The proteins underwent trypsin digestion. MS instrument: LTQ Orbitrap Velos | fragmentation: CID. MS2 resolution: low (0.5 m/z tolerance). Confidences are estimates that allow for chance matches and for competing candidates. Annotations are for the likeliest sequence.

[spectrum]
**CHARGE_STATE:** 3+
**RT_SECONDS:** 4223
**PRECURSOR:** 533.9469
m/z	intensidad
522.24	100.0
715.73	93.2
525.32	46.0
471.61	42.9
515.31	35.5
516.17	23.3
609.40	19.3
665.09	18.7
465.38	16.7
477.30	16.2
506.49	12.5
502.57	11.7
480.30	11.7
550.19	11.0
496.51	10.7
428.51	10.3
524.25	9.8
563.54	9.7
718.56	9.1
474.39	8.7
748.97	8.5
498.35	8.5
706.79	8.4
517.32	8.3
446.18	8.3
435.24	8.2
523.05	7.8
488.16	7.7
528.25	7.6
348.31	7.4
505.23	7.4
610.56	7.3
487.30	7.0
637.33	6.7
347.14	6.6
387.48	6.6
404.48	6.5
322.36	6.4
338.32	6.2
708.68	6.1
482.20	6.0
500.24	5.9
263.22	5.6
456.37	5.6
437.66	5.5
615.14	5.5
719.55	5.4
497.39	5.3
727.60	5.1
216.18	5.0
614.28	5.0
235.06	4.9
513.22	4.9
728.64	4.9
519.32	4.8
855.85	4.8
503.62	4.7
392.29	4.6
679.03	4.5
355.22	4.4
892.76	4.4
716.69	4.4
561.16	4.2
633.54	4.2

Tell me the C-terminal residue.
That is lysine (K).

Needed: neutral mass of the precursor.
The calculation (m/z − 1.00728) × 3 returns 1598.819 Da.

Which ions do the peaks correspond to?
y4 480.30 | y5 609.40 | y7²⁺ 428.51 | y9²⁺ 550.19 | y11²⁺ 665.09 | y12²⁺ 715.73 | y13³⁺ 515.31 | b9²⁺ 496.51 | b13-H2O²⁺ 718.56 | a5 474.39 | y5 isotope 610.56

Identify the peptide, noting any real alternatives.
* GLTTEDKFVEGLYK (confidence 0.99)

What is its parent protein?
Transthyretin (TTR, O46375, Bos taurus), residues 77 to 90.

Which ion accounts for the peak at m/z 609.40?
m/z 609.40 corresponds to y5, i.e. the last 5 residues (EGLYK), charge 1+.

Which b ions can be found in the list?
b9.